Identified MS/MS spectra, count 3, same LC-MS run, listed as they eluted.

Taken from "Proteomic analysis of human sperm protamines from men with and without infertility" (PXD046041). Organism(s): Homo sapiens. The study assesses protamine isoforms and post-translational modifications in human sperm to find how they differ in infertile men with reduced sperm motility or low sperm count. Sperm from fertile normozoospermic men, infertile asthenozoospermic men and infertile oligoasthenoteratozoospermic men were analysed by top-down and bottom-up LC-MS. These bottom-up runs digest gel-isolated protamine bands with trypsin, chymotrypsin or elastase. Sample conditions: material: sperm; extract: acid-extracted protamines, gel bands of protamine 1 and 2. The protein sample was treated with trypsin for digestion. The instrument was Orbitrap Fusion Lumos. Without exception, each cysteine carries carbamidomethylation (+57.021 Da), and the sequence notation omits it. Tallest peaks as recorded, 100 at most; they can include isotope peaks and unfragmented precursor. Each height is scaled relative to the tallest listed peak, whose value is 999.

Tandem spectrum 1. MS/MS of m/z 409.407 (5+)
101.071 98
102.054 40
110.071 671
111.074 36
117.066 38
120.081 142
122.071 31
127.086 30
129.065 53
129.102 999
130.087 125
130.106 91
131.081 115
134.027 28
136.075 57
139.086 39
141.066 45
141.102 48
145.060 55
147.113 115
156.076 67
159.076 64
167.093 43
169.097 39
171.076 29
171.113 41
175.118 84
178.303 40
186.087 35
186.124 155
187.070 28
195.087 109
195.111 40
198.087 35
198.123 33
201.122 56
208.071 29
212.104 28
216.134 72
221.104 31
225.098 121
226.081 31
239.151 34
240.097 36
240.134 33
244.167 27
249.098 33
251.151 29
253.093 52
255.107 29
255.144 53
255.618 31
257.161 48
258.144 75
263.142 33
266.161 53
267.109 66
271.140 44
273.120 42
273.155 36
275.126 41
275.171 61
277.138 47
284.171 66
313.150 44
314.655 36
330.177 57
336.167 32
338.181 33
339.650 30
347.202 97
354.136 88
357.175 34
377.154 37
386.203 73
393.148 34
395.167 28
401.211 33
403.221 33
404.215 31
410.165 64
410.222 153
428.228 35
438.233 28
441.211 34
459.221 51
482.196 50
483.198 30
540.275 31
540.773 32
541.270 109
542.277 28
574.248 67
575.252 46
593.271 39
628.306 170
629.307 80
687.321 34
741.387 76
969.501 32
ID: GKSGQSADSKQDLLSHEQK (0.99)
Cleavages seen: 11 of 18; Protein: Semenogelin-2 (SEMG2, Q02383); Species: Homo sapiens; Order taken from the database: G1-K2, Q5-D8, S9-Q11, D12-L13
Labelled peaks: y1-H2O at 129.102 | imm(H) at 110.071 | y5 at 628.306 | b2 at 186.124 | y1-NH3 at 130.087 | y1 at 147.113 | y4 at 541.270 | imm(Q) at 101.071 | y1-H2O isotope at 130.106 | y5 isotope at 629.307 | y6 at 741.387 | y2-NH3 at 258.144 | y3-H2O at 386.203 | y2 at 275.171 | b4 at 330.177 | b3-H2O at 255.144 | internal DSKQ at 459.221 | internal SHEQ at 482.196 | y2-H2O at 257.161 | y4++ at 271.140 | b4-NH3 at 313.150 | internal SGQ at 273.120 | imm(E) at 102.054 | b2-NH3 at 169.097 | internal HEQ-H2O at 377.154 | y5++ at 314.655 | b3 at 273.155 | imm(H) isotope at 111.074 | internal QDL at 357.175 | b5-NH3 at 441.211 | internal LSH at 338.181 | y9-NH3++ at 540.773 | y8 at 969.501 | y9-H2O++ at 540.275 | y3 at 404.215 | internal SHEQ isotope at 483.198 | internal SGQ-H2O at 255.107 | y11+++ at 438.233 | internal HEQ at 395.167 | y4 isotope at 542.277

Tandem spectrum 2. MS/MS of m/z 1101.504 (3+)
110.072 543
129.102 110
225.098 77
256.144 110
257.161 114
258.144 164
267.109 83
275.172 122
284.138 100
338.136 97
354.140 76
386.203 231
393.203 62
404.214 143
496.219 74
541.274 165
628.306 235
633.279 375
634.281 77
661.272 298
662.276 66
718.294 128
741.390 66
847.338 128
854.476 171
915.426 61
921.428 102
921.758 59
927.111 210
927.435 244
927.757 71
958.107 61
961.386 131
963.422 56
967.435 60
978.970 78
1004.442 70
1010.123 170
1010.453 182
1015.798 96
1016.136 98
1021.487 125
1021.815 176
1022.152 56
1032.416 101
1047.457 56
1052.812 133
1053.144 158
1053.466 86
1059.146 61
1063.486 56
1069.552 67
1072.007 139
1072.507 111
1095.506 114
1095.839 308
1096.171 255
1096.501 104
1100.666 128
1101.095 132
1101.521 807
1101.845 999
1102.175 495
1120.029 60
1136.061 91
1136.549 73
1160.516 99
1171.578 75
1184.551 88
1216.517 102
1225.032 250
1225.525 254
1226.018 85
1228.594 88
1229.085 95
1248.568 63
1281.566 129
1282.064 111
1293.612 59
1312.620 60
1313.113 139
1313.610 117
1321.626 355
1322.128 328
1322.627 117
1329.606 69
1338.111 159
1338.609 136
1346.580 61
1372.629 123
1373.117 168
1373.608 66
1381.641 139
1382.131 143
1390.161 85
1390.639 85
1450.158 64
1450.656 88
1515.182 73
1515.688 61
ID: [-17.0265]-QEPWHGENAKGESGQSTNREQDLLSHEQK (0.99)
Cleavages seen: 16 of 28; Protein: Semenogelin-1 (SEMG1, P04279); Species: Homo sapiens; Order taken from the database: Q1-E2, G11-E12, S13-D22, Q28-K29
Labelled peaks: imm(H) at 110.072 | a5 at 633.279 | y24++ at 1321.626 | y24++ isotope at 1322.128 | prec-NH3+++ at 1095.839 | b5 at 661.272 | prec-NH3+++ isotope at 1096.171 | b22++ isotope at 1225.525 | b22++ at 1225.032 | y5 at 628.306 | y3-H2O at 386.203 | y27+++ isotope at 1021.815 | y7 at 854.476 | y4 at 541.274 | y2-NH3 at 258.144 | b24++ at 1338.111 | y3 at 404.214 | b25++ isotope at 1382.131 | y19++ at 1072.007 | y24-NH3++ at 1313.113 | b25++ at 1381.641 | b24++ isotope at 1338.609 | b8 at 961.386 | b23++ at 1281.566 | b6 at 718.294 | b7 at 847.338 | y27+++ at 1021.487 | b25-H2O++ at 1372.629 | y2 at 275.172 | y24-NH3++ isotope at 1313.610 | y24++ 2nd isotope at 1322.627 | prec-H2O+++ at 1095.506 | y2-H2O at 257.161 | b23++ isotope at 1282.064 | y19++ isotope at 1072.507 | y1-H2O at 129.102 | internal PW-CO at 256.144 | prec-NH3+++ 2nd isotope at 1096.501 | b22-NH3++ at 1216.517 | b9 at 1032.416 | internal PW at 284.138 | b10 at 1160.516 | b3 at 338.136 | y22++ isotope at 1229.085 | y20++ at 1136.061 | y22++ at 1228.594 | b26++ isotope at 1450.656 | b22++ 2nd isotope at 1226.018 | y25++ at 1390.161 | internal HE at 267.109 | y17++ at 978.970 | a5 isotope at 634.281 | internal SH at 225.098 | internal SHE at 354.140 | y21++ at 1171.578 | b24-NH3++ at 1329.606 | b5 isotope at 662.276 | y6 at 741.390 | b26++ at 1450.158 | b12 at 1346.580 | y24-H2O++ at 1312.620 | y27+++ 2nd isotope at 1022.152

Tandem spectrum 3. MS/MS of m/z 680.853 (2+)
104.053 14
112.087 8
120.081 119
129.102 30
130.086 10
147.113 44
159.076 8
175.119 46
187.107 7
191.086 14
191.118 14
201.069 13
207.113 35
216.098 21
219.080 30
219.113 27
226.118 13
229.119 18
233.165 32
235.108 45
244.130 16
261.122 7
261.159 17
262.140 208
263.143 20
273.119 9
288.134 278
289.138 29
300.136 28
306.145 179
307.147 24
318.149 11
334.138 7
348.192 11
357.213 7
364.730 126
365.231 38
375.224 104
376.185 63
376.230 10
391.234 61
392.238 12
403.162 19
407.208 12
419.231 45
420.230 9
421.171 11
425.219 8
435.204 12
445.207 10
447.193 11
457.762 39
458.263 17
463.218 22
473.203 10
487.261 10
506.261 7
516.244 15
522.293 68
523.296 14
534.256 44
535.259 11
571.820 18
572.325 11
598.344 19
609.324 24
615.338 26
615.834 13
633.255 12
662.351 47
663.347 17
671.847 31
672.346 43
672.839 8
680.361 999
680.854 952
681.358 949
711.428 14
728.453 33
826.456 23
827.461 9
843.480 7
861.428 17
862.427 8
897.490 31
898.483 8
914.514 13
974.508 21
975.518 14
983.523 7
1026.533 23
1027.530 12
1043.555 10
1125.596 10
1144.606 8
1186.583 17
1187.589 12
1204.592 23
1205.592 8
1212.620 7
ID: MSVEADINGLRR (0.99)
Cleavages seen: 7 of 11; Order taken from the database: I7-R11
Labelled peaks: prec++ at 680.854 | prec++ isotope at 681.358 | y6++ at 364.730 | y1 at 175.119 | prec-NH3++ at 672.346 | y8++ at 457.762 | y6++ isotope at 365.231 | y6 at 728.453 | y8-NH3 at 897.490 | prec-H2O++ at 671.847 | b2 at 219.080 | b3-H2O at 300.136 | y11++ at 615.338 | y9-NH3 at 1026.533 | y7-NH3 at 826.456 | y5-NH3 at 598.344 | y10++ at 571.820 | y8++ isotope at 458.263 | b11 at 1186.583 | imm(M) at 104.053 | y6-NH3 at 711.428 | a2 at 191.086 | y11++ isotope at 615.834 | b2-H2O at 201.069 | y8 at 914.514 | b11 isotope at 1187.589 | b6 at 633.255 | y9-NH3 isotope at 1027.530 | y10++ isotope at 572.325 | b4 at 447.193 | b3 at 318.149 | y10-NH3 at 1125.596 | y9 at 1043.555 | y7-NH3 isotope at 827.461 | imm(R-NH3) at 112.087 | y7 at 843.480